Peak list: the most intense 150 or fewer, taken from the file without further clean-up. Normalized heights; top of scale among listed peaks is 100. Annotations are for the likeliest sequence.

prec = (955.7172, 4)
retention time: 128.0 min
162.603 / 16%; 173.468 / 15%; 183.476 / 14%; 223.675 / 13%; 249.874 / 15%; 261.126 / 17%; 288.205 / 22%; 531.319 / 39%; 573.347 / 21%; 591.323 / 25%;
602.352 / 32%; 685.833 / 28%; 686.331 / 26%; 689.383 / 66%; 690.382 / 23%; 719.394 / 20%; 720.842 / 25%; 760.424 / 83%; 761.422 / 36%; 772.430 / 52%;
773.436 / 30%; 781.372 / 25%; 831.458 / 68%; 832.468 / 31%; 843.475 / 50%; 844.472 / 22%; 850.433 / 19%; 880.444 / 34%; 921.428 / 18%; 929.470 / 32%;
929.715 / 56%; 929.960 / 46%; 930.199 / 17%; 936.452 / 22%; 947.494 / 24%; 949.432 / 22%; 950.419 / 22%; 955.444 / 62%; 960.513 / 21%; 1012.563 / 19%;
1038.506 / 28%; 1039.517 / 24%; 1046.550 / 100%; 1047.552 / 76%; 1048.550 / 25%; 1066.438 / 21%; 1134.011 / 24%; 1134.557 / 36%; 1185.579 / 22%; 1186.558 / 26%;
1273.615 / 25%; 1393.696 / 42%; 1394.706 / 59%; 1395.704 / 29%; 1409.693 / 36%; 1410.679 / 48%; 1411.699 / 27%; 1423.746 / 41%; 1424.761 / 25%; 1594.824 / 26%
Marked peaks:
- y5, 531.319
- y6 +A, 602.352
- y7 +S, 689.383
- y8 +A, 760.424
- y9 +A, 831.458
- y11 +SQ, 1046.550
- y14 +YTI, 1423.746
- b7, 781.372
- b8 +V, 880.444
- b10 +SA, 1038.506
- b11 +F, 1185.579
- b13^2+ +NA, 685.833
- y19-NH3^2+, 947.494
- b14-NH3^2+, 720.842
- b22-NH3^2+, 1134.011
- b13^2+ isotope, 686.331
- y7 isotope, 690.382
- y8 isotope, 761.422
- y9 isotope, 832.468
- b10 isotope, 1039.517
- y11 isotope, 1047.552
- y11 2nd isotope, 1048.550
- y14 isotope, 1424.761
Possible identities:
  GVHQPFDVSAFNASYSDSGLFGIYTISQAASAGDVIK (0.90)
PTMs: none
Molecular formula: C172H255N43O56
Cleavages seen: 12 of 36
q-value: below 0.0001
Residues the ladder does not order: G1-D7, S9-A10, N12-A13, S14-I23, Y24-I26, S27-Q28, G33-K37

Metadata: Species: Sus scrofa. The study compares the proteomes of decellularized extracellular matrix (dECM) biomaterials from two porcine tissue sources. Native vocal fold tissue, vocal fold dECM, and a commercial small intestinal submucosa dECM were each analysed in six runs. For digestion, trypsin was used. The spectra were recorded on Orbitrap Fusion.